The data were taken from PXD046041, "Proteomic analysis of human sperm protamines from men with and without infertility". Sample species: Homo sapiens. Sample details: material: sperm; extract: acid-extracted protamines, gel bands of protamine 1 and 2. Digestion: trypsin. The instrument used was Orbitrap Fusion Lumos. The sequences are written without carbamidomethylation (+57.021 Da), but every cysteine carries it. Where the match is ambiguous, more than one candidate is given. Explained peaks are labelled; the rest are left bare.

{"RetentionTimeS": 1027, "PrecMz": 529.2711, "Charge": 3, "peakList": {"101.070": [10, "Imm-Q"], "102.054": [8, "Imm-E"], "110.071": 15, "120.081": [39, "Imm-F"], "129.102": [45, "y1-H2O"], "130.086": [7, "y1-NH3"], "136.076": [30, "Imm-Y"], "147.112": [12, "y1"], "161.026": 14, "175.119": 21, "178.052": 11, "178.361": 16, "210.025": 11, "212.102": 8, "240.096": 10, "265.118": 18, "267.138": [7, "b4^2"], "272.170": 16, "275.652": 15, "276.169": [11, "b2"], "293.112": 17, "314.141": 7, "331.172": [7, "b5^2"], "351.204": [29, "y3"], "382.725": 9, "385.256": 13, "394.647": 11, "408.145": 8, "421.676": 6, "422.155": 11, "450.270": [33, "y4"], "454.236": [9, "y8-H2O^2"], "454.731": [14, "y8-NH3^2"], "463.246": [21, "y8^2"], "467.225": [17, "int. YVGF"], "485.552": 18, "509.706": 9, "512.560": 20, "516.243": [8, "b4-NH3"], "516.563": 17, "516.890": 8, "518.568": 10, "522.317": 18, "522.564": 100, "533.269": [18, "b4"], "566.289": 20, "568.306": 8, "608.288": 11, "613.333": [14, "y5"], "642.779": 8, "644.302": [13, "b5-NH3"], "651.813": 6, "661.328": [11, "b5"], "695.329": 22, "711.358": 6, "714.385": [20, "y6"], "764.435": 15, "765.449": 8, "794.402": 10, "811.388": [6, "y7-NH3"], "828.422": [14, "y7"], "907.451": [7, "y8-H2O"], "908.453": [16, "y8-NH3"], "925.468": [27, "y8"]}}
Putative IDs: {"FKEQQPNTYVGFK": "firm"}
Mods: none
Chemical formula: C74H108N18O21
Error: -1.4 ppm
Bonds covered: 9 of 12
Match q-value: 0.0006
Protein: High mobility group protein B4 (HMGB4, Q8WW32)
Location: 27-39
Neutral mass: 1584.791 Da